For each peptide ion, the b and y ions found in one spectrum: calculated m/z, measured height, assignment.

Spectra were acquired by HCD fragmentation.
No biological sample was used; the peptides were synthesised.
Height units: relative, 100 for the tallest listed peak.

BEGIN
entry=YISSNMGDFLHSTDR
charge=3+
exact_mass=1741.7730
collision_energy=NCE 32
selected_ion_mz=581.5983
             mass RelativeIntensity        Annotation
         175.1190              38.3                y1
         277.1547              32.5                b2
         290.1459               5.4                y2
         308.1459               8.0              y5^2
         364.1867               5.9                b3
         391.1936              15.8                y3
         438.2221               6.9              y7^2
         478.2256              60.8                y4
         495.7356               4.0              y8^2
         524.2463              19.0              y9^2
         589.7666              17.7             y10^2
         615.2845              66.4                y5
         646.7880              21.5             y11^2
         690.3041              23.1             y12^2
         696.3021               6.5                b6
         728.3686              29.5                y6
         733.8201             100.0             y13^2
         790.3621               5.8             y14^2
         868.3505               3.2                b8
         875.4370              30.2                y7
         990.4639              14.7                y8
        1047.4854              57.4                y9
        1178.5259              17.9               y10
        1292.5688               7.2               y11
END

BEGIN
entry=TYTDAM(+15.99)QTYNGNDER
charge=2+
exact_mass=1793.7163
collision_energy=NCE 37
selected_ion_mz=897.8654
             mass RelativeIntensity        Annotation
         175.1190              33.9                y1
         265.1183              37.7                b2
         304.1616             100.0                y2
         366.1660               2.4                b3
         419.1885               7.3                y3
         481.1929               6.9                b4
         533.2314               3.6                y4
         552.2300               3.2                b5
         590.2529              32.9                y5
         704.2958              33.0                y6
         867.3591              53.7                y7
         968.4068              52.1                y8
        1096.4653              33.0                y9
        1243.5007               6.6               y10
        1314.5380               2.2               y11
END

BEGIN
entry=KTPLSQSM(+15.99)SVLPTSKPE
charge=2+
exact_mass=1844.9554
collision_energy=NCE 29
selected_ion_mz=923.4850
             mass RelativeIntensity        Annotation
         245.1132             100.0                y2
         373.2082              18.1                y3
         440.2867               7.9                b4
         460.2402              14.6                y4
         527.3188              33.2                b5
         658.3406              73.9                y6
         771.4247              21.5                y7
         801.4320               8.5             b15^2
         808.9136              55.6             y15^2
         849.9584              18.6             b16^2
         859.4375              15.7             y16^2
        1075.5452              27.8               b10
        1188.6293              64.4               b11
        1191.5925              15.0               y11
        1386.7297               9.9               b13
END

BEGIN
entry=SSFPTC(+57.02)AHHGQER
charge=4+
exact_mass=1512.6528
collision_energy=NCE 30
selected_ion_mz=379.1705
             mass RelativeIntensity        Annotation
         175.0713              20.3                b2
         175.1190              20.6                y1
         245.1244               3.2              y4^2
         304.1616               3.5                y2
         313.6539              41.8              y5^2
         322.1397               2.6                b3
         332.1472               1.0              y8^3
         365.8298               0.9              y9^3
         382.1833              28.4              y6^2
         398.1807              51.8             y10^3
         417.7019              17.0              y7^2
         432.2201               6.9                y3
         447.2035               1.0             y11^3
         489.2416              80.3                y4
         497.7172              51.3              y8^2
         548.2411             100.0              y9^2
         596.7675              42.8             y10^2
         626.3005              77.0                y5
         763.3594              21.7                y6
         834.3965              15.3                y7
         994.4272               5.1                y8
        1095.4749               1.8                y9
END

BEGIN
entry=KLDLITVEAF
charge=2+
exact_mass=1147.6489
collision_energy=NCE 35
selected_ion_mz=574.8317
             mass RelativeIntensity        Annotation
         166.0863             100.0                y1
         237.1234              36.0                y2
         242.1863               1.2                b2
         292.1943               0.2              b5^2
         342.7182               1.6              b6^2
         357.2133               4.6                b3
         366.1660               3.3                y3
         392.2524               0.4              b7^2
         456.7737               0.5              b8^2
         465.2344               0.4                y4
         470.2973               5.9                b4
         566.2820               0.5                y5
         583.3813              14.5                b5
         684.4291              14.4                b6
         783.4974              17.0                b7
         912.5400              17.1                b8
         983.5771               5.8                b9
END

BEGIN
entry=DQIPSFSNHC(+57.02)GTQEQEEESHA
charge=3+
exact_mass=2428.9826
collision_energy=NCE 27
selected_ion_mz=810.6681
             mass RelativeIntensity        Annotation
         227.1139               4.7                y2
         244.0928              88.3                b2
         314.1459               5.0                y3
         357.1768              13.2                b3
         443.1885               2.2                y4
         572.2311               2.0                y5
         701.2737               2.2                y6
         771.2997               1.8             y13^2
         775.3621               1.0                b7
         828.3212               1.4             y14^2
         829.3323               2.0                y7
         871.8372               3.6             y15^2
         945.3714               3.9             y16^2
         958.3748               1.5                y8
         988.8874               4.6             y17^2
         994.4080               1.1             b17^2
        1037.4138             100.0             y18^2
        1093.9558               7.1             y19^2
        1244.5026               2.0               y11
        1404.5332               1.6               y12
END

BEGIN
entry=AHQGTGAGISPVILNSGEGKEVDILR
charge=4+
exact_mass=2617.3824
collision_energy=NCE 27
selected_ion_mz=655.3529
             mass RelativeIntensity        Annotation
         175.1190               2.4                y1
         209.1033               8.2                b2
         276.6299               0.1              b6^2
         288.2030               1.1                y2
         312.1484               1.1              b7^2
         337.1619               4.3                b3
         340.6592               4.5              b8^2
         394.1833               1.2                b4
         397.2012               6.9              b9^2
         401.2871               6.5                y3
         436.7636               0.5              y7^2
         440.7172              24.7             b10^2
         465.2744               2.4              y8^2
         489.2436               5.6             b11^2
         495.2310               2.0                b5
         514.9544               1.1             y14^3
         516.3140               2.8                y4
         538.7778               3.6             b12^2
         547.9772               0.9             y15^3
         552.2525               3.1                b6
         558.3064               2.8             y10^2
         580.3281              74.9             y16^3
         595.3198               2.5             b13^2
         601.8224               5.0             y11^2
         609.3388              32.6             y17^3
         615.3824               2.4                y5
         623.2896               9.6                b7
         651.8619               3.4             b14^2
         658.8439              21.8             y12^2
         680.3110              50.9                b8
         715.3859              35.1             y13^2
         744.4250               3.6                y6
         771.9279              50.4             y14^2
         793.3951              29.7                b9
         821.4622              20.4             y15^2
         869.9885             100.0             y16^2
         872.5200               0.8                y7
         880.4272              19.6               b10
         913.5045              37.0             y17^2
         929.5414               3.0                y8
         970.0466               0.6             y18^2
         998.5573               1.7             y19^2
        1058.5841               1.0                y9
        1062.5865               0.3             y21^2
        1076.5483               2.8               b12
        1115.6055               1.4               y10
        1189.6324               0.5               b13
        1202.6376               2.1               y11
        1316.6804               3.0               y12
        1429.7645               1.9               y13
        1542.8486               0.3               y14
END

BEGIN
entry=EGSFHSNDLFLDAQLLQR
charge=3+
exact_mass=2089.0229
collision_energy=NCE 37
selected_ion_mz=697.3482
             mass RelativeIntensity        Annotation
         175.1190              39.2                y1
         187.0713               7.9                b2
         303.1775              24.7                y2
         416.2616              36.1                y3
         437.6699               2.4              b8^2
         494.2120               3.6              b9^2
         529.3456              40.3                y4
         558.2307              12.6                b5
         645.2627               5.8                b6
         657.4042              31.2                y5
         728.4413              66.9                y6
         759.3057               4.4                b7
         835.4365               1.8             y14^2
         843.4683             100.0                y7
         874.3326              50.0                b8
         956.5524              39.3                y8
         987.4166              43.0                b9
        1103.6207              14.0                y9
        1134.4851              22.5               b10
        1362.5961               1.8               b12
END

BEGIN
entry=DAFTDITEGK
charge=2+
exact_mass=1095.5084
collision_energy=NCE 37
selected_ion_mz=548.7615
             mass RelativeIntensity        Annotation
         147.1128              13.4                y1
         187.0713              57.5                b2
         204.1343              86.8                y2
         333.1768              48.1                y3
         334.1397               8.6                b3
         434.2245             100.0                y4
         547.3086              52.1                y5
         662.3356              68.8                y6
         763.3832             100.0                y7
         910.4517              31.3                y8
END